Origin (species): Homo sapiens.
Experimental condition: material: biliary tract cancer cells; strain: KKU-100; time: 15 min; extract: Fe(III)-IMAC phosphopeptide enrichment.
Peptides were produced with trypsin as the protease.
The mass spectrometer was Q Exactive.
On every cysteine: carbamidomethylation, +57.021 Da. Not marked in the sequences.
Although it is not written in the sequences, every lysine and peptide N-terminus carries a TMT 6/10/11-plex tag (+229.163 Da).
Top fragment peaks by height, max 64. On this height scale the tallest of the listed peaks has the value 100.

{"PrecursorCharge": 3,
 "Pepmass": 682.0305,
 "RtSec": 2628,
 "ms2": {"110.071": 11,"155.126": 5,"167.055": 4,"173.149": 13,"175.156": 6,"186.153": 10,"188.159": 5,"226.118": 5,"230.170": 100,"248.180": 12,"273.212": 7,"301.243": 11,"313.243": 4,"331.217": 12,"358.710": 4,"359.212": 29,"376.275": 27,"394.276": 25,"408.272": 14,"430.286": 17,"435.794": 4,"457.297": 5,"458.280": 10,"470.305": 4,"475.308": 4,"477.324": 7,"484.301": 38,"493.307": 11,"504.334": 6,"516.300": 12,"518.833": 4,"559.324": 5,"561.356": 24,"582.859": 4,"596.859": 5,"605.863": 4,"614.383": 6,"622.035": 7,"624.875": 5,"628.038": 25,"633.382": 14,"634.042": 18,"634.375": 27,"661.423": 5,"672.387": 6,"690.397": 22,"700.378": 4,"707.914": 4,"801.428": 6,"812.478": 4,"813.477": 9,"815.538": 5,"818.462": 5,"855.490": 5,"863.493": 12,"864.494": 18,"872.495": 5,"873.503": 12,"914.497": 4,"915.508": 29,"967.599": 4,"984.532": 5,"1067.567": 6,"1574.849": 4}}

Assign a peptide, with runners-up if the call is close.
EVKM[+15.9949]S[+79.9663]PQEGQK
Confidence in the match: confident, 99%
Competing matches: n/a

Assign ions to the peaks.
y1 = 376.275 | y2 = 504.334 | y3 = 561.356 | y4 = 690.397 | y5 = 818.462 | y6 = 915.508 | b1 = 359.212 | b2 = 458.280 | b3 = 815.538 | b3(2+) = 408.272 | y4-H2O = 672.387 | y5-NH3 = 801.428 | y7-H3PO4 = 984.532 | b5-H3PO4(2+) = 516.300 | a1 = 331.217 | a2 = 430.286 | intact tag = 230.170

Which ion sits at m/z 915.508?
The ion y6 gives the peak at m/z 915.508; it corresponds to the last 6 residues (PQEGQK), charge 1+.